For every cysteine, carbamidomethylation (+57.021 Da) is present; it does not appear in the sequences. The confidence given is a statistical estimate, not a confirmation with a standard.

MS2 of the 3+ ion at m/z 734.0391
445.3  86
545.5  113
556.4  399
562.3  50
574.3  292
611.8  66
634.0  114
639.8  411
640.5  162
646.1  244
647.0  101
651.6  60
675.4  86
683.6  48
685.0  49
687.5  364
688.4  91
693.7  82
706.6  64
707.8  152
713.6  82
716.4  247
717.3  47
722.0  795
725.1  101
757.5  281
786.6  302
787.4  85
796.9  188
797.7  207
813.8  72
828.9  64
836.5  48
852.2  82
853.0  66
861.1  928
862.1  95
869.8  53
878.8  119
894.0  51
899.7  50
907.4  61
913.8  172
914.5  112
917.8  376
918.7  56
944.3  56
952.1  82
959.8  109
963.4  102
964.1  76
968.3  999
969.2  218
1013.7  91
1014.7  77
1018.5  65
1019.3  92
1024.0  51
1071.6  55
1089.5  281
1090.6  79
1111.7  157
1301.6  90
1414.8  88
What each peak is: 445.3 y4 | 574.3 y5 | 687.5 y6 | 786.6 y7 | 899.7 y8 | 1111.7 y10 | 556.4 y10++ | 706.6 y13++ | 828.9 y16++ | 952.1 y18++ | 675.4 b6 | 1018.5 b10 | 1089.5 b11 | 545.5 b11++ | 1301.6 b13 | 651.6 b13++ | 1414.8 b14 | 707.8 b14++ | 757.5 b15++ | 878.8 b17++ | 963.4 b19++ | 1071.6 b11-H2O | 688.4 y6 M+1 | 787.4 y7 M+1 | 1090.6 b11 M+1
ID: LAIDMMGGDNAPDIVLEAVQK
P(correct): 99%
PTMs: none
Elemental formula: C94H158N24O32S2
Precursor error: +1.8 ppm
Bonds covered: 12 of 20
Protein: Phosphate acyltransferase (plsX, A6QGC9)
Protein positions: 4-24
Taxon: Staphylococcus aureus
Precursor neutral mass: 2199.095 Da

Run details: Species sampled: Staphylococcus aureus subsp. aureus str. Newman. The protease used was trypsin. Fragmentation = CID. Expect fragment mass errors of up to 0.5 m/z.